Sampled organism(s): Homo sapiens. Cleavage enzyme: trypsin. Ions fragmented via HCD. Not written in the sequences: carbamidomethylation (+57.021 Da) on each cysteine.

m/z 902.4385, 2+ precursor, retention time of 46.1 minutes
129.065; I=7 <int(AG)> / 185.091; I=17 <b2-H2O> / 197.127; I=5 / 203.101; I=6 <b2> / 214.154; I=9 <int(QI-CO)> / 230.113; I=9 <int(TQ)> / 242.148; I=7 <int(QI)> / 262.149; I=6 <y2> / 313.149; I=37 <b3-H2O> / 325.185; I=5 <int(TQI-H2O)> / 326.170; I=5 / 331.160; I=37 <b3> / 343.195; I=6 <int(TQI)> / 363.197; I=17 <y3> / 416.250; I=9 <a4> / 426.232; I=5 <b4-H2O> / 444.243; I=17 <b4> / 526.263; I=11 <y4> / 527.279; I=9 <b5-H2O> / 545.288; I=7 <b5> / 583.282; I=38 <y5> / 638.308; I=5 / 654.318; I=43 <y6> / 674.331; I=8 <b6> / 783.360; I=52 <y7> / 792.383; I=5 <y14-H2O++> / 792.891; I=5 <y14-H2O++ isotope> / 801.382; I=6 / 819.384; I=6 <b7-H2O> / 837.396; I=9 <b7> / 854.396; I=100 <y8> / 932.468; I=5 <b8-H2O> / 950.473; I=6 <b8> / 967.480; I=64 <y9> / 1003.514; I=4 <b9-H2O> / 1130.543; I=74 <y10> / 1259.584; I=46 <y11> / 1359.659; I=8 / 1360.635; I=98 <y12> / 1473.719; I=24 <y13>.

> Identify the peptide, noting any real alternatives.
- TTQITQ(deam)YLAEAGYTSR (0.99)